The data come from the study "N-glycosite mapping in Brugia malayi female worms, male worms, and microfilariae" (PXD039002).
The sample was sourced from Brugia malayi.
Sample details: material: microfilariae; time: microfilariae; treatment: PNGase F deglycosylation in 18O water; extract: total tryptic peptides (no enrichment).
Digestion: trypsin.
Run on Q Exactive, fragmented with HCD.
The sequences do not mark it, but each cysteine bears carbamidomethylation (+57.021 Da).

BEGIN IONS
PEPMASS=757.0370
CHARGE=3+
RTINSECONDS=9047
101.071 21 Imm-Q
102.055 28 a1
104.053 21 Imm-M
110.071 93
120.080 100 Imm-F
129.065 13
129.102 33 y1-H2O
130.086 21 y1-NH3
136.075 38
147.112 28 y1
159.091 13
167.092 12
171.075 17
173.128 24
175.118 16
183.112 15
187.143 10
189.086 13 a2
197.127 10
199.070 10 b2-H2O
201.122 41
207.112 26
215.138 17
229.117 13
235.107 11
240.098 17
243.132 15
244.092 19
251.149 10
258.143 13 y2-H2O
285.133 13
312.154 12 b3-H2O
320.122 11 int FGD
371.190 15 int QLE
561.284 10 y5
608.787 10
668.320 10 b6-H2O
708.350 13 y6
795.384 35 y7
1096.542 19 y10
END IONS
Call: ESLDQLEQMVTSLSFGDIEK
Confidence: highly likely
Close rivals: none
Modified residues: none; Calculated mass: 2268.0831 Da; Precursor mass error: +2.7 ppm; Explained intensity: 48%; Bonds covered: 5 of 19; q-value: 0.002; Source protein: Bm13793 (Bm13793, A0A0H5S100); Location: 277-296; Organism: Brugia malayi; Neutral mass: 2268.089 Da; Residues whose order the peaks leave open: E1-V10, T11-L13, G16-E19